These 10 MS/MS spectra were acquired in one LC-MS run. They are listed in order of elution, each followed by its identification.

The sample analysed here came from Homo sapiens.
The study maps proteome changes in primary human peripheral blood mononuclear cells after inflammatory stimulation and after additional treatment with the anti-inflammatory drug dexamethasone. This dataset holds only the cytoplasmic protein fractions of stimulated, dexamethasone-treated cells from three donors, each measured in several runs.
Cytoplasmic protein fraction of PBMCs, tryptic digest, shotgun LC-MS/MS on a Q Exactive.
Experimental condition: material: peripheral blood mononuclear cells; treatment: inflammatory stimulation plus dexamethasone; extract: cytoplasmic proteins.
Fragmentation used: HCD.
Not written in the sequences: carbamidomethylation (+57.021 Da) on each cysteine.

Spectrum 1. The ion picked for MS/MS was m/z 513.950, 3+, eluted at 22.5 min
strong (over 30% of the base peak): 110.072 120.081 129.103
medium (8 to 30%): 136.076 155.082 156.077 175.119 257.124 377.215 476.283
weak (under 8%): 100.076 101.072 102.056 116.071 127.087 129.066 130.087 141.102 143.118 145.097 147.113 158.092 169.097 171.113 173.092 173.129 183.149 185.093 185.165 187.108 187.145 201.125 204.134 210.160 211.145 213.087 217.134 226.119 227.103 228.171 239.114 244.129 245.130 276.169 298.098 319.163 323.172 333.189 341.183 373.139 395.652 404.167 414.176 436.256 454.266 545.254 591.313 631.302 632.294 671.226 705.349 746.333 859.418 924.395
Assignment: KVPDKLLDSSTVTH [probable]
PTMs: none; Formula: C67H114N18O23; Precursor neutral mass: 1538.828 Da
Assignments:
- y1, 156.08
- y2, 257.12
- y2²⁺, 129.07
- y6, 631.30
- y7, 746.33
- y8, 859.42
- b2, 228.17
- y2-H2O, 239.11
- b2-H2O, 210.16
- b2-NH3, 211.15
- immonium H, 110.07

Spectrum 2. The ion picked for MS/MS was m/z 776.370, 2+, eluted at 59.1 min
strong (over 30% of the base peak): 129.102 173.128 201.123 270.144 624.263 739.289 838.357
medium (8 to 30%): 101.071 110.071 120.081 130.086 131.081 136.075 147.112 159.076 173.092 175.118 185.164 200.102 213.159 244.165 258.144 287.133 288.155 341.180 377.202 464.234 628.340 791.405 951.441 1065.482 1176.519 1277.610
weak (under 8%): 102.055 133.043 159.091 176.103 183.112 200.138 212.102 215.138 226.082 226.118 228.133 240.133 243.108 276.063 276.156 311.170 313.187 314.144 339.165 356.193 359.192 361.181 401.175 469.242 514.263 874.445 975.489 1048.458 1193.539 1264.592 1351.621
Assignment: SLSAQNLVDCSTEK [secure]
PTMs: only the fixed ones; Formula: C62H106N18O26S; Precursor neutral mass: 1550.725 Da
Assignments:
- y1, 147.11
- y2, 276.16
- y3, 377.20
- y4, 464.23
- y5, 624.26
- y6, 739.29
- y7, 838.36
- y8, 951.44
- y9, 1065.48
- y10, 1193.54
- y12, 1351.62
- b2, 201.12
- b3, 288.16
- b4, 359.19
- y1-H2O, 129.10
- y1-NH3, 130.09
- y2-H2O, 258.14
- y9-NH3, 1048.46
- y10-NH3, 1176.52
- b2-H2O, 183.11
- b3-H2O, 270.14
- b4-H2O, 341.18
- b5-H2O, 469.24
- a2, 173.13
- SA-CO internal, 131.08
- SA internal, 159.08
- LV-CO internal, 185.16
- AQ internal, 200.10
- NL-CO internal, 200.14
- LV internal, 213.16
- NL internal, 228.13
- QN internal, 243.11
- DC internal, 276.06
- SAQ internal, 287.13
- AQN internal, 314.14
- QNL internal, 356.19
- SAQN internal, 401.18
- immonium Q, 101.07
- immonium E, 102.06
- immonium C(cam), 133.04

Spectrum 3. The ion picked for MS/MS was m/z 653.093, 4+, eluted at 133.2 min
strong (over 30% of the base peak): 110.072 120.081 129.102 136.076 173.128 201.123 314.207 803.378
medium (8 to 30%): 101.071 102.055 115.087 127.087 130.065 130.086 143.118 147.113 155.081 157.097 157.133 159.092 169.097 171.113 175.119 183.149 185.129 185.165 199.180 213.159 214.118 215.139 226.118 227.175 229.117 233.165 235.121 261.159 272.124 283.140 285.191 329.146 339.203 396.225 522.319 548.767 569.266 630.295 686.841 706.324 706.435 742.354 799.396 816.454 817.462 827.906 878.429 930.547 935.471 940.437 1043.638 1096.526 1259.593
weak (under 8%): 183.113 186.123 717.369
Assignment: SLIVGGVDLTGPQLYGVHPHGSYSR [secure]
PTMs: none; Formula: C117H181N33O35; Precursor neutral mass: 2608.343 Da
Assignments:
- y1, 175.12
- y5, 569.27
- y6, 706.32
- y7, 803.38
- y8, 940.44
- y10, 1096.53
- y10²⁺, 548.77
- y11, 1259.59
- y11²⁺, 630.30
- y12²⁺, 686.84
- y14²⁺, 799.40
- y15²⁺, 827.91
- y16²⁺, 878.43
- b2, 201.12
- b3, 314.21
- y13-NH3²⁺, 742.35
- b2-H2O, 183.11
- a2, 173.13
- GP-CO internal, 127.09
- VG-CO internal, 129.10
- GP internal, 155.08
- VG internal, 157.10
- IV-CO internal, 185.17
- LI-CO internal, 199.18
- IV internal, 213.16
- VGG internal, 214.12
- LT internal, 215.14
- PQ internal, 226.12
- LI internal, 227.18
- DL internal, 229.12
- GVD internal, 272.12
- GPQ internal, 283.14
- GGVD internal, 329.15
- PQL internal, 339.20
- GPQL internal, 396.23
- immonium Q, 101.07
- immonium H, 110.07
- immonium Y, 136.08

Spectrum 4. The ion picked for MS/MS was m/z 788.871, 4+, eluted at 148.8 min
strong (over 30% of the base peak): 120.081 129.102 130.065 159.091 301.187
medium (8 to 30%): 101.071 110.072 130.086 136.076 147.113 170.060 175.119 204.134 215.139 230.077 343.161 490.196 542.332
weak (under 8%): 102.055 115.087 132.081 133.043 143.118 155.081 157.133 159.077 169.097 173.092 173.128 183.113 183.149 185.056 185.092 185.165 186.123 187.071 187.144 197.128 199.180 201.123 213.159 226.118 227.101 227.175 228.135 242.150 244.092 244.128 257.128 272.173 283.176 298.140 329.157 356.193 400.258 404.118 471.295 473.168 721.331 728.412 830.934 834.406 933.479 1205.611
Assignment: DNLM[+15.9949]ADGTCQDAAIVGYKDSPSVWAAVPGK [probable]
PTMs: oxidation on M4; Formula: C135H210N36O47S2; Precursor neutral mass: 3151.455 Da
Assignments:
- y1, 147.11
- y2, 204.13
- y3, 301.19
- y4, 400.26
- y5, 471.30
- y6, 542.33
- y7, 728.41
- y16²⁺, 830.93
- b2, 230.08
- b3, 343.16
- b4, 490.20
- y1-H2O, 129.10
- y1-NH3, 130.09
- y2-H2O, 186.12
- y3-H2O, 283.18
- y7-NH3²⁺, 356.19
- b4-NH3, 473.17
- PG internal, 155.08
- GT internal, 159.08
- SP internal, 185.09
- IV-CO internal, 185.17
- AD internal, 187.07
- VP internal, 197.13
- IV internal, 213.16
- NL internal, 228.14
- AAV internal, 242.15
- QD internal, 244.09
- KD internal, 244.13
- immonium Q, 101.07
- immonium C(cam), 133.04
- immonium Y, 136.08
- immonium W, 159.09

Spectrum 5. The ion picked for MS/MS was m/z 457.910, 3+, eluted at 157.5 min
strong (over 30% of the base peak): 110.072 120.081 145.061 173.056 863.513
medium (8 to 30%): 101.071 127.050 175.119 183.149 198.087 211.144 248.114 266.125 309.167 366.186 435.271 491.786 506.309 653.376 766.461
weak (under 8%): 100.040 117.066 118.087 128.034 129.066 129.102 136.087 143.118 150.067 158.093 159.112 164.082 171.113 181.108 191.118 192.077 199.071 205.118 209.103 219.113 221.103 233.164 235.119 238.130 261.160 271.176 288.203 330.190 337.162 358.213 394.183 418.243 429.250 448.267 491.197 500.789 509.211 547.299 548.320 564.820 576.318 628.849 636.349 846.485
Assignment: N[+0.9840]GAGAHPLFAFLR [secure]
PTMs: deamidation on N1; Formula: C64H94N18O16; Precursor neutral mass: 1370.708 Da
Assignments:
- y1, 175.12
- y2, 288.20
- y3, 435.27
- y4, 506.31
- y5, 653.38
- y6, 766.46
- y7, 863.51
- y8²⁺, 500.79
- y10²⁺, 564.82
- y12²⁺, 628.85
- b2, 173.06
- b6, 509.21
- y1-NH3, 158.09
- y2-NH3, 271.18
- y3-NH3, 418.24
- y5-NH3, 636.35
- y7-NH3, 846.49
- b6-H2O, 491.20
- a2, 145.06
- GA-CO internal, 101.07
- GA internal, 129.07
- AH-CO internal, 181.11
- PL-CO internal, 183.15
- FA-CO internal, 191.12
- AH internal, 209.10
- PL internal, 211.14
- FA internal, 219.11
- LF-CO internal, 233.16
- HP internal, 235.12
- LF internal, 261.16
- GAH internal, 266.13
- AGAH internal, 337.16
- PLF internal, 358.21
- PLFA internal, 429.25
- PLFAF internal, 576.32
- immonium H, 110.07
- immonium F, 120.08

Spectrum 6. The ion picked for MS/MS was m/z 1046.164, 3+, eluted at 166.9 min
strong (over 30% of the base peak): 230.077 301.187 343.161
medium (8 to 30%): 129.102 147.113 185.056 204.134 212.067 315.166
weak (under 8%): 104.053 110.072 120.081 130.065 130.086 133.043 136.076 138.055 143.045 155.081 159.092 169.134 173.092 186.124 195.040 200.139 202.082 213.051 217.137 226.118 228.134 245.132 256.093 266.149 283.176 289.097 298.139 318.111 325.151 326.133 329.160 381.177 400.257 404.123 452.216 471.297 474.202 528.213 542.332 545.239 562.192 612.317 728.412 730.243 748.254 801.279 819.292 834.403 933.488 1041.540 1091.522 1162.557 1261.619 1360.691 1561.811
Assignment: DNLMADGTCQDAAIVGYKDSPSVWAAVPGK [probable]
PTMs: only the fixed ones; Formula: C135H210N36O46S2; Precursor neutral mass: 3135.470 Da
Assignments:
- y1, 147.11
- y2, 204.13
- y3, 301.19
- y4, 400.26
- y5, 471.30
- y6, 542.33
- y7, 728.41
- y15, 1561.81
- b2, 230.08
- b3, 343.16
- b4, 474.20
- b5, 545.24
- y1-H2O, 129.10
- y1-NH3, 130.09
- y2-H2O, 186.12
- y3-H2O, 283.18
- b2-H2O, 212.07
- b2-NH3, 213.05
- b3-H2O, 325.15
- b3-NH3, 326.13
- b5-NH3, 528.21
- a2, 202.08
- a3, 315.17
- PG internal, 155.08
- NL-CO internal, 200.14
- LM-CO internal, 217.14
- NL internal, 228.13
- LM internal, 245.13
- CQ internal, 289.10
- MAD internal, 318.11
- WAA internal, 329.16
- CQD internal, 404.12
- PSVWAA internal, 612.32
- immonium M, 104.05
- immonium C(cam), 133.04
- immonium Y, 136.08
- immonium W, 159.09

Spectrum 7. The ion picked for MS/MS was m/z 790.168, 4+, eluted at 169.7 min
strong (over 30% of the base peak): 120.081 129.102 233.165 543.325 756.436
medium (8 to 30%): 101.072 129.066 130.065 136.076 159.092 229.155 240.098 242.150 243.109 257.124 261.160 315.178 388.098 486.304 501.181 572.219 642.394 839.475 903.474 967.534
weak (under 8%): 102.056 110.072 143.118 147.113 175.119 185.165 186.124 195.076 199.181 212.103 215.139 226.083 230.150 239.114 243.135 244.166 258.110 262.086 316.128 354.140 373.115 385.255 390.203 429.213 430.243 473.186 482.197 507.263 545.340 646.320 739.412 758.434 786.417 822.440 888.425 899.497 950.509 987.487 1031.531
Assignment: FLEQQNQVLQTKWELLQQM[+15.9949]NVGTRPI [secure]
PTMs: oxidation on M19; Formula: C140H225N39O42S; Precursor neutral mass: 3156.643 Da
Assignments:
- y2, 229.16
- y3, 385.26
- y4, 486.30
- y5, 543.33
- y6, 642.39
- y7, 756.44
- y8, 903.47
- y9, 1031.53
- b2, 261.16
- b3, 390.20
- b5, 646.32
- b7, 888.43
- b8, 987.49
- y7-NH3, 739.41
- y8-CH4SO, 839.48
- y9-CH4SO, 967.53
- y9-H2O²⁺, 507.26
- a2, 233.17
- LE-CO internal, 215.14
- TK internal, 230.15
- EQ-H2O internal, 240.10
- LQ internal, 242.15
- QN internal, 243.11
- LE internal, 243.14
- QQ internal, 257.12
- EQ internal, 258.11
- M[+15.9949]N internal, 262.09
- GTR internal, 315.18
- WE internal, 316.13
- WEL internal, 429.21
- immonium Q, 101.07
- immonium E, 102.06
- immonium F, 120.08
- immonium W, 159.09

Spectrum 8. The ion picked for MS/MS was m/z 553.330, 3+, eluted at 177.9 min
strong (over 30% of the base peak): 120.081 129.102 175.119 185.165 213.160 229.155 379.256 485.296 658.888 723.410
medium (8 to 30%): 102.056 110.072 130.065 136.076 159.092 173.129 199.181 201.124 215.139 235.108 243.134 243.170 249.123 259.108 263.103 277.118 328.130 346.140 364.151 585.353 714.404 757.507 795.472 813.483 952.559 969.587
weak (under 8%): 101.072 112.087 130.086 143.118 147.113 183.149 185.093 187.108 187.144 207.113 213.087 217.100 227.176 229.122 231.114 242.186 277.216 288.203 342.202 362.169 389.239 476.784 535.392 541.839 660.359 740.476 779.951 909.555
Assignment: VIEFSIPDSLLIRR [probable]
PTMs: none; Formula: C76H128N20O21; Precursor neutral mass: 1656.968 Da
Assignments:
- y1, 175.12
- y6, 757.51
- y6²⁺, 379.26
- y8, 969.59
- y8²⁺, 485.30
- y9²⁺, 541.84
- y10²⁺, 585.35
- y11²⁺, 658.89
- y12²⁺, 723.41
- y13²⁺, 779.95
- b2, 213.16
- b3, 342.20
- y6-NH3, 740.48
- y8-NH3, 952.56
- y8-NH3²⁺, 476.78
- y12-H2O²⁺, 714.40
- a2, 185.17
- SI-CO internal, 173.13
- PD-CO internal, 185.09
- LL-CO internal, 199.18
- SI internal, 201.12
- FS-CO internal, 207.11
- PD internal, 213.09
- IE-CO internal, 215.14
- LL internal, 227.18
- FS internal, 235.11
- IE internal, 243.13
- EF-CO internal, 249.12
- EF-H2O internal, 259.11
- EF internal, 277.12
- EFS-H2O internal, 346.14
- EFS internal, 364.15
- immonium E, 102.06
- immonium R-NH3, 112.09
- immonium F, 120.08

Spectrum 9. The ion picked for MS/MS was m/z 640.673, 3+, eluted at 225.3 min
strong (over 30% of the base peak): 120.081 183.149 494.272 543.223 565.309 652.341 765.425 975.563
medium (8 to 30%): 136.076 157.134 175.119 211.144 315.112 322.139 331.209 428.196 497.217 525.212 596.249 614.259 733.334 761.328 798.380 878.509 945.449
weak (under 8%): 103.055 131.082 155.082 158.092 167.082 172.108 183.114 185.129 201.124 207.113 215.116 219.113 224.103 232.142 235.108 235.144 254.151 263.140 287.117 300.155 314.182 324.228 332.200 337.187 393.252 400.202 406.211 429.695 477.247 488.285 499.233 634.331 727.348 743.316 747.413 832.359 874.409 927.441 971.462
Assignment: LAPGCLDAFPLLSAYVGR [secure]
PTMs: only the fixed ones; Formula: C88H138N22O24S; Precursor neutral mass: 1918.997 Da
Assignments:
- y1, 175.12
- y2, 232.14
- y3, 331.21
- y4, 494.27
- y5, 565.31
- y6, 652.34
- y7, 765.43
- y8, 878.51
- y9, 975.56
- y9²⁺, 488.29
- b2, 185.13
- b5, 499.23
- b7, 727.35
- b8, 798.38
- b9, 945.45
- y1-NH3, 158.09
- y2-NH3, 215.12
- y3-NH3, 314.18
- y4-NH3, 477.25
- y6-H2O, 634.33
- y7-H2O, 747.41
- b9-H2O, 927.44
- a2, 157.13
- PG internal, 155.08
- LS-H2O internal, 183.11
- PL-CO internal, 183.15
- LS internal, 201.12
- AY-CO internal, 207.11
- PL internal, 211.14
- AF internal, 219.11
- AY internal, 235.11
- YV-CO internal, 235.14
- YV internal, 263.14
- LDA internal, 300.16
- PGC internal, 315.11
- SAY internal, 322.14
- PLL internal, 324.23
- PGCL internal, 428.20
- PGCLD internal, 543.22
- PGCLDA internal, 614.26
- immonium F, 120.08
- immonium Y, 136.08

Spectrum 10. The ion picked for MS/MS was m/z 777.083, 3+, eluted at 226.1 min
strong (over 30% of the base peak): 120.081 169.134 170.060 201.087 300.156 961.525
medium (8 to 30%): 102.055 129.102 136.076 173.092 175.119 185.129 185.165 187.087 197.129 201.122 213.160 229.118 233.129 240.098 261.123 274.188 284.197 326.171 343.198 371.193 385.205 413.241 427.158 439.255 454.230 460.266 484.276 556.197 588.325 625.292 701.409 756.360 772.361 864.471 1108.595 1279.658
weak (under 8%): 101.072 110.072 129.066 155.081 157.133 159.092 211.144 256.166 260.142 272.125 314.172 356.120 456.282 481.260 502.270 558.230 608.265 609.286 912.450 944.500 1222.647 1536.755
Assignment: AEVIALPVEQGNFPYLQWVR [secure]
PTMs: none; Formula: C110H165N27O29; Precursor neutral mass: 2328.227 Da
Assignments:
- y1, 175.12
- y2, 274.19
- y3, 460.27
- y4, 588.33
- y5, 701.41
- y6, 864.47
- y7, 961.53
- y8, 1108.60
- y9, 1222.65
- y10, 1279.66
- y12, 1536.76
- b2, 201.09
- b3, 300.16
- b4, 413.24
- b5, 484.28
- y7-NH3, 944.50
- a2, 173.09
- a5, 456.28
- IA-CO internal, 157.13
- PV-CO internal, 169.13
- IA internal, 185.13
- VI-CO internal, 185.17
- PV internal, 197.13
- EV-CO internal, 201.12
- LP internal, 211.14
- VI internal, 213.16
- EV internal, 229.12
- PY-CO internal, 233.13
- PY internal, 261.12
- VIA internal, 284.20
- PVE internal, 326.17
- LPVE internal, 439.26
- PVEQ internal, 454.23
- PYLQ internal, 502.27
- PVEQGN internal, 625.29
- immonium Q, 101.07
- immonium E, 102.06
- immonium F, 120.08
- immonium Y, 136.08
- immonium W, 159.09